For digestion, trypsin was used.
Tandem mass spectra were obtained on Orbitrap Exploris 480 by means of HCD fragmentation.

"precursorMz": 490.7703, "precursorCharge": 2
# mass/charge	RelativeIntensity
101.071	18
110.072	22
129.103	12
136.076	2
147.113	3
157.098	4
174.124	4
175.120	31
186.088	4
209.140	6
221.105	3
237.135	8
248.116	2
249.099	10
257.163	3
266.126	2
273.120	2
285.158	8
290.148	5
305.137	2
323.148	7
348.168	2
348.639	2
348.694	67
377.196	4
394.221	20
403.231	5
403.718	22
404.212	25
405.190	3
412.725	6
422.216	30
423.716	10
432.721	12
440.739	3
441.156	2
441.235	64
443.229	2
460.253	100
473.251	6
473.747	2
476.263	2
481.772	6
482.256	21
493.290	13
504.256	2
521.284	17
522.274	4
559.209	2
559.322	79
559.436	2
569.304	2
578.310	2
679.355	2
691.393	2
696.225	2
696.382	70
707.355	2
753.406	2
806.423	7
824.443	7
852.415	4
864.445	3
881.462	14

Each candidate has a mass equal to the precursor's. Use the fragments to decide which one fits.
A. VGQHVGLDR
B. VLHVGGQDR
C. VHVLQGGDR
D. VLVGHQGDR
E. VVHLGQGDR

A. Matched b and y ions: 19 for A, 7 for B, 8 for C, 7 for D and 7 for E.

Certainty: firm, 99%
Fragment assignments: [(175.12, "y1"), (290.15, "y2"), (403.23, "y3"), (460.25, "y4"), (559.32, "y5"), (696.38, "y6"), (348.69, "y6^2+"), (824.44, "y7"), (412.73, "y7^2+"), (881.46, "y8"), (441.24, "y8^2+"), (157.10, "b2"), (285.16, "b3"), (422.22, "b4"), (521.28, "b5"), (578.31, "b6"), (691.39, "b7"), (806.42, "b8"), (403.72, "b8^2+"), (273.12, "y2-17"), (443.23, "y4-17"), (679.36, "y6-17"), (404.21, "y7-17^2+"), (864.45, "y8-17"), (432.72, "y8-17^2+"), (405.19, "b4-17"), (504.26, "b5-17"), (129.10, "a2"), (257.16, "a3"), (394.22, "a4"), (493.29, "a5"), (482.26, "p-17^2+"), (186.09, "internal GQ"), (209.14, "internal HV-28"), (237.14, "internal HV"), (266.13, "internal QH"), (323.15, "internal GQH"), (101.07, "immonium Q"), (110.07, "immonium H")]